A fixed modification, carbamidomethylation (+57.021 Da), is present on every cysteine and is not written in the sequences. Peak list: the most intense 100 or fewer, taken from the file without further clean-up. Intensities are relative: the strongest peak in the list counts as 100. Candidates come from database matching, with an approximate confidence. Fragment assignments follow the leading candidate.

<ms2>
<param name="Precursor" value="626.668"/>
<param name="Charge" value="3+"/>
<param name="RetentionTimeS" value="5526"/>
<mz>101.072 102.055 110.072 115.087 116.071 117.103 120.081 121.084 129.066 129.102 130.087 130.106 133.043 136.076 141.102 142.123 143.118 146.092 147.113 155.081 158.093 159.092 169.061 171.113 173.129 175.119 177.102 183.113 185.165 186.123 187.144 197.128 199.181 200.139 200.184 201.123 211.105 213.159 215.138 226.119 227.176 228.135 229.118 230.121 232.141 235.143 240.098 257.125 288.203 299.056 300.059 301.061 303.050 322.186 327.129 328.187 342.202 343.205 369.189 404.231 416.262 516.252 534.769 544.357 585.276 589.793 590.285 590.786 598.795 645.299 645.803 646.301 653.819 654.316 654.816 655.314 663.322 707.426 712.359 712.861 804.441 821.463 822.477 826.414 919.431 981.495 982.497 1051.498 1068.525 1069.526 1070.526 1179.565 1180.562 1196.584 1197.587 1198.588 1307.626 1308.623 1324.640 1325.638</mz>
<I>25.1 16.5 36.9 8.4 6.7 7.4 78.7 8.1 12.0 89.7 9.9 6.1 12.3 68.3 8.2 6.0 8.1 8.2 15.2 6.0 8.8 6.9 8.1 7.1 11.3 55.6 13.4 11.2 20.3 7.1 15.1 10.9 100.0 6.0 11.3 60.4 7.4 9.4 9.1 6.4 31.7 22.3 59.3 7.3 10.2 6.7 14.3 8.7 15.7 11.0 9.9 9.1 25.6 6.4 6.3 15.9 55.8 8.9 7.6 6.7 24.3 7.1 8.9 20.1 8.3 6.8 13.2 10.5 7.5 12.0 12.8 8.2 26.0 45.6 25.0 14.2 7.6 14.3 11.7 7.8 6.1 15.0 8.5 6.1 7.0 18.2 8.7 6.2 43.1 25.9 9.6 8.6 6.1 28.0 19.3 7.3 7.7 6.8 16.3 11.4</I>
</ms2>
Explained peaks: [(175.119, "y1 +R"), (288.203, "y2 +L"), (416.262, "y3 +Q"), (544.357, "y4 +K"), (707.426, "y5 +Y"), (821.463, "y6 +N"), (981.495, "y7 +C"), (1068.525, "y8 +S"), (534.769, "y8++"), (1196.584, "y9 +Q"), (598.795, "y9++"), (1324.640, "y10 +Q"), (712.359, "y11++ +V"), (826.414, "y13++ +DL"), (227.176, "b2 +LL"), (342.202, "b3 +D"), (158.093, "y1-NH3"), (804.441, "y6-NH3"), (1051.498, "y8-NH3"), (1179.565, "y9-NH3"), (589.793, "y9-H2O++"), (590.285, "y9-NH3++"), (1307.626, "y10-NH3"), (653.819, "y10-H2O++"), (654.316, "y10-NH3++"), (199.181, "a2"), (185.165, "int(LV-CO)"), (200.139, "int(VQ-CO)"), (201.123, "int(LD-CO)"), (213.159, "int(LV)"), (228.135, "int(VQ)"), (229.118, "int(LD)"), (257.125, "int(QQ)"), (328.187, "int(DLV)"), (101.072, "Imm-Q"), (133.043, "Imm-C(cam)"), (136.076, "Imm-Y"), (200.184, "a2 13C"), (230.121, "int(LD) 13C"), (343.205, "b3 13C"), (590.786, "y9-NH3++ 13C"), (654.816, "y10-NH3++ 13C"), (655.314, "y10-NH3++ 13C2"), (712.861, "y11++ 13C"), (982.497, "y7 13C"), (1069.526, "y8 13C"), (1070.526, "y8 13C2"), (1180.562, "y9-NH3 13C"), (1197.587, "y9 13C"), (1198.588, "y9 13C2"), (1308.623, "y10-NH3 13C"), (1325.638, "y10 13C")]
Likeliest peptide: LLDLVQQSCNYKQLR (confidence 99%)
Modifications: only the fixed ones
Monoisotopic mass: 1876.9829 Da
Explained intensity: 63%
Bonds covered: 13 of 14
Observed mass: 1876.982 Da
Order not shown by the fragments: none

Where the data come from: The sample was taken from Homo sapiens. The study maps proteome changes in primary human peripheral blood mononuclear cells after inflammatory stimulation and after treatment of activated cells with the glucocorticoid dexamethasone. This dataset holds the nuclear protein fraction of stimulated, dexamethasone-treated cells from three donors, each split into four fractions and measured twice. The sample: material: peripheral blood mononuclear cells; treatment: inflammatory stimulation plus dexamethasone; extract: nuclear proteins; method: Q Exactive LC-MS/MS. The digesting enzyme was trypsin. Fragmentation technique: HCD.